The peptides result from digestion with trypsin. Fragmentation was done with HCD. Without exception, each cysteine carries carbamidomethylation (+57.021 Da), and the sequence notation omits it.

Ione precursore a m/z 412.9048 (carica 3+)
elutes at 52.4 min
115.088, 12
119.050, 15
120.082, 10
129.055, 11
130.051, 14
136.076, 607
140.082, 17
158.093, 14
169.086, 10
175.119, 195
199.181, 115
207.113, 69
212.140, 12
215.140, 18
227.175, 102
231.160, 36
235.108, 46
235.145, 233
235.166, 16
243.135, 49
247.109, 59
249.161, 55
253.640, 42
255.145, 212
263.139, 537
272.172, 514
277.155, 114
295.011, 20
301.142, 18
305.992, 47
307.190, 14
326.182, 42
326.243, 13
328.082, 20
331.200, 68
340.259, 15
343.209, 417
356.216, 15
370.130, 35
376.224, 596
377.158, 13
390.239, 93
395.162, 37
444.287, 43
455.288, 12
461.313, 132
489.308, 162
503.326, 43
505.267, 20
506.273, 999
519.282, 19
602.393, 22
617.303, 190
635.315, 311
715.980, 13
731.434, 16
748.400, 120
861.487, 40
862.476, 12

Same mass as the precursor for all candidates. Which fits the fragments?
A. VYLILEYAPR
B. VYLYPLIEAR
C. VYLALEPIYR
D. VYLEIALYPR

Best fit: A
Counting the matched b and y ions gives 13 for A, 4 for B, 4 for C and 6 for D.

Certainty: 99%
Peak annotations:
mz,ion
175.119,y1
272.172,y2
343.209,y3
506.273,y4
253.640,y4²⁺
635.315,y5
748.400,y6
861.487,y7
263.139,b2
376.224,b3
489.308,b4
602.393,b5
731.434,b6
158.093,y1-NH3
255.145,y2-NH3
326.182,y3-NH3
617.303,y5-H2O
235.145,a2
461.313,a4
199.181,int LI-CO
207.113,int YA-CO
215.140,int LE-CO
227.175,int LI
235.108,int YA
243.135,int LE
249.161,int YL-CO
277.155,int YL
340.259,int LIL
356.216,int ILE
390.239,int YLI
503.326,int YLIL
519.282,int ILEY
136.076,imm. Y